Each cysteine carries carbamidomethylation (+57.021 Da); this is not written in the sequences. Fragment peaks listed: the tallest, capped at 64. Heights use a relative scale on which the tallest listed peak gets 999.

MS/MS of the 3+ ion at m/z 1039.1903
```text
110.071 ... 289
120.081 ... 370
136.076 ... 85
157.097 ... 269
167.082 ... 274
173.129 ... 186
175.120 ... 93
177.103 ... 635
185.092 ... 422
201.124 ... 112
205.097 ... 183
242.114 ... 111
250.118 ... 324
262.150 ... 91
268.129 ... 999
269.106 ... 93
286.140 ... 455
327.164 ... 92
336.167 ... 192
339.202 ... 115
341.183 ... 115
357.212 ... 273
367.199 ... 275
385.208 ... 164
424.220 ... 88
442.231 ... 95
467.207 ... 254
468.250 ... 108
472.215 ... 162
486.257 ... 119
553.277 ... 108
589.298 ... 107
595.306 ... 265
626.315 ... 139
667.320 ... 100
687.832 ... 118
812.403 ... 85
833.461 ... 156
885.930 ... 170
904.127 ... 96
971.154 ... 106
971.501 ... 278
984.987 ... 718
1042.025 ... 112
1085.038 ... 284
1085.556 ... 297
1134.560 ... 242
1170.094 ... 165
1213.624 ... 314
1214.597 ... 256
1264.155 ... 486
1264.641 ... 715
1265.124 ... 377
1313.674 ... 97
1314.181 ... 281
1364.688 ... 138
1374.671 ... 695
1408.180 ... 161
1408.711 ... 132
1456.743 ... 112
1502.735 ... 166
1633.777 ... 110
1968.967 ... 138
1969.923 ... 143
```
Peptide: GFPSTVTSAVSIPTHMKPEGYNYYLLSR - firm, 99%
Calculated mass: 3114.5485 Da | Intensity explained: 68% | Cleavages seen: 14 of 27 | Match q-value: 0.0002 | Protein: Proteoglycan 4 isoform X1 (LOC106584136, A0A1S3PA95) | Residues: 684-711 | Measured neutral mass: 3114.549 Da | Order not fixed by the main ion series: G1-F2, P3-T5, S11-I12, P13-T14, P18-L26
Fragment annotation:
* 110.07 = imm H
* 120.08 = imm F
* 136.08 = imm Y
* 157.10 = internal-PS-28
* 167.08 = internal-PS-18
* 173.13 = internal-TV-28
* 175.12 = y1
* 177.10 = a2
* 185.09 = internal-PS
* 201.12 = internal-TV
* 205.10 = b2
* 262.15 = y2
* 268.13 = internal-PST-18
* 269.11 = internal-HM
* 286.14 = internal-PST
* 336.17 = internal-PTH
* 385.21 = internal-PSTV
* 467.21 = internal-PTHM
* 472.22 = b5-18
* 486.26 = internal-PSTVT
* 589.30 = b6
* 595.31 = internal-PTHMK
* 687.83 = y11^2
* 885.93 = y14^2
* 984.99 = y16^2
* 1085.04 = y18^2
* 1085.56 = b21-18^2
* 1134.56 = y19^2
* 1170.09 = y20^2
* 1213.62 = y21^2
* 1264.16 = y22^2
* 1313.67 = y23^2
* 1314.18 = y23^2+i
* 1374.67 = y11
* 1502.74 = y12
* 1633.78 = y13
* 1968.97 = y16

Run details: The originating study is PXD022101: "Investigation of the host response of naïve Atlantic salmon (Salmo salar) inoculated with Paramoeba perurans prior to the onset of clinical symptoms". Sample from Salmo salar. Naive Atlantic salmon were challenged with the amoeba Paramoeba perurans, the cause of amoebic gill disease, and gill and serum were sampled from unchallenged controls and at 2, 3, 4, 7, 9, 11 and 14 days post-inoculation (four fish per timepoint). Label-free proteomics compared each timepoint with naive controls to characterise the early host immune response. This deposit holds serum runs only. The sample: material: blood serum. Cleaved with trypsin. Instrument and fragmentation method: Q Exactive, HCD.